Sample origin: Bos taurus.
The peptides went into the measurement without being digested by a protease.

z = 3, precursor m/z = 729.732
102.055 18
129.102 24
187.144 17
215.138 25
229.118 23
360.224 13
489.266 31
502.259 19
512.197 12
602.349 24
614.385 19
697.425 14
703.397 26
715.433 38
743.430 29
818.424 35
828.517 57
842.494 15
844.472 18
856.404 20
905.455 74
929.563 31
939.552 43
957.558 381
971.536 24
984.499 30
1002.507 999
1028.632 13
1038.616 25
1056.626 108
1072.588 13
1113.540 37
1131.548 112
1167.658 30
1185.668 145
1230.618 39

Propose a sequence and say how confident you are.
LTGKTITLEVEPSDTIENVK, 99%

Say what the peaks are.
360.224 -> y(3), 489.266 -> y(4), 602.349 -> y(5), 703.397 -> y(6), 818.424 -> y(7), 905.455 -> y(8), 1002.507 -> y(9), 1131.548 -> y(10), 1230.618 -> y(11), 215.138 -> b(2), 614.385 -> b(6), 715.433 -> b(7), 828.517 -> b(8), 957.558 -> b(9), 1056.626 -> b(10), 1185.668 -> b(11), 129.102 -> y(1)-H2O, 984.499 -> y(9)-H2O, 1113.540 -> y(10)-H2O, 697.425 -> b(7)-H2O, 939.552 -> b(9)-H2O, 1038.616 -> b(10)-H2O, 1167.658 -> b(11)-H2O, 187.144 -> a(2), 929.563 -> a(9), 1028.632 -> a(10), 229.118 -> int EV, 102.055 -> immonium E